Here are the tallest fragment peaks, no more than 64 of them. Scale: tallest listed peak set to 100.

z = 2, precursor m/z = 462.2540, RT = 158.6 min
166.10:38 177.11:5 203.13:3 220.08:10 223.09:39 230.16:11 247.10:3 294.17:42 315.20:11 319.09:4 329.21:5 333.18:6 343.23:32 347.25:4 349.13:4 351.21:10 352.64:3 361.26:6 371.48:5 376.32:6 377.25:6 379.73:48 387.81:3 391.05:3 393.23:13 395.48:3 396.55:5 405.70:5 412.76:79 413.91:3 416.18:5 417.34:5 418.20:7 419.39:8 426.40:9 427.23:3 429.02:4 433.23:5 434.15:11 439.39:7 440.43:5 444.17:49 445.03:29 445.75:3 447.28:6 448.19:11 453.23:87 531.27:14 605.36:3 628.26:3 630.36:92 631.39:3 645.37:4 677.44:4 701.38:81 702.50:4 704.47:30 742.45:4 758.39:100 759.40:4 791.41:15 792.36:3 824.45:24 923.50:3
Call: (tmt)-DSVVAGF [0.90]
Mods: a TMT 6/10/11-plex tag on the N-terminus; Monoisotopic mass: 922.4963 Da; Error: -3.1 ppm; Matched intensity: 49%; Cleavages seen: 4 of 6; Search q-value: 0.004; Neutral mass: 922.493 Da; Residues the ladder does not order: D1-V3
Labelled peaks: 166.10 y1; 223.09 y2; 294.17 y3; 393.23 y4; 531.27 b3; 630.36 b4; 701.38 b5; 758.39 b6; 453.23 parent-H2O 2+; 631.39 b4 M+1; 702.50 b5 M+1; 759.40 b6 M+1

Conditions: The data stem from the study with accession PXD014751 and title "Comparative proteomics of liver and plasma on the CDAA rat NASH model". Sample: Rattus norvegicus. Digestion enzyme: trypsin. MS2 spectra: CID, acquired on Orbitrap Fusion Lumos. Fragment tolerance: 0.5 m/z.